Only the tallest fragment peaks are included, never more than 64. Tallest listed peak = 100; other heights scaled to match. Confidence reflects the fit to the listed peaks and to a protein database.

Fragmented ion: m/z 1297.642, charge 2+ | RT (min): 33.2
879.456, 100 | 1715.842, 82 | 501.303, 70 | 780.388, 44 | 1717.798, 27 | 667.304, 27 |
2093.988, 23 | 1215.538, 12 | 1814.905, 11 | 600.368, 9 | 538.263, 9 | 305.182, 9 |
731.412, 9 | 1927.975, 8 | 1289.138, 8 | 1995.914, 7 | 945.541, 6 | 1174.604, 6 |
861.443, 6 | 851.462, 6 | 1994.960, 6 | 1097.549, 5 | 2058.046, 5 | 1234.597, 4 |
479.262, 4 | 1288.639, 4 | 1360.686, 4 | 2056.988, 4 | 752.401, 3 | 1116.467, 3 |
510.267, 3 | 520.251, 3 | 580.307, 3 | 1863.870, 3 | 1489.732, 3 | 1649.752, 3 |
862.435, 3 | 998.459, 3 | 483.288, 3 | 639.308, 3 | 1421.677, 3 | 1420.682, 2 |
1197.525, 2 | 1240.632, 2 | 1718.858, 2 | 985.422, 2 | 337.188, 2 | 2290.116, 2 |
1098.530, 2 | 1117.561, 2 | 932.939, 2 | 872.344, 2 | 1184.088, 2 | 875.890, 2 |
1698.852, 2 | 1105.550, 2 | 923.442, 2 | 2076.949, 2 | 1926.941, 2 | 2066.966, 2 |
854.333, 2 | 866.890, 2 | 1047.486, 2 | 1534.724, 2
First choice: DLATHELVPEEWGGDTIMVPVSAK
Confidence: almost certain, 99%
Runners-up: -
Mods: none; Monoisotopic mass: 2593.2734 Da; Share of listed intensity explained: 83%; Backbone bonds with an ion: 15 of 23; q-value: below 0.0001; Organism: Myxococcus xanthus; Precursor neutral mass: 2593.269 Da; Order not fixed by the main ion series: D1-T4, P9-E10, P20-V21, S22-K24
Explained peaks: {"305.182": "y3", "479.262": "int. HELV", "483.288": "y5-H2O", "501.303": "y5", "510.267": "a5", "520.251": "b5-H2O", "538.263": "b5", "600.368": "y6", "639.308": "a6", "667.304": "b6", "731.412": "y7", "780.388": "b7", "851.462": "a8", "861.443": "b8-H2O", "866.890": "b16-H2O++", "875.890": "b16++", "879.456": "b8", "923.442": "b17-H2O++", "945.541": "y9", "1047.486": "b19++", "1097.549": "y20++", "1105.550": "b10", "1174.604": "y12", "1234.597": "b11", "1288.639": "parent-H2O++", "1289.138": "parent-NH3++", "1360.686": "y13", "1420.682": "b12", "1421.677": "b12 isotope", "1489.732": "y14", "1534.724": "b14", "1649.752": "b15", "1715.842": "y16", "1814.905": "y17", "1863.870": "b17", "1927.975": "y18", "2056.988": "y19", "2093.988": "b19", "2290.116": "b21"}

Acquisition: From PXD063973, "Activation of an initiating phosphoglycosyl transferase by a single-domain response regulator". Species: Myxococcus xanthus DK 1622. Conditions of this sample: strain: DK1622 background; material: cells. The sample was digested using trypsin. Fragmentation was carried out by HCD, with Orbitrap Exploris 480 as the instrument.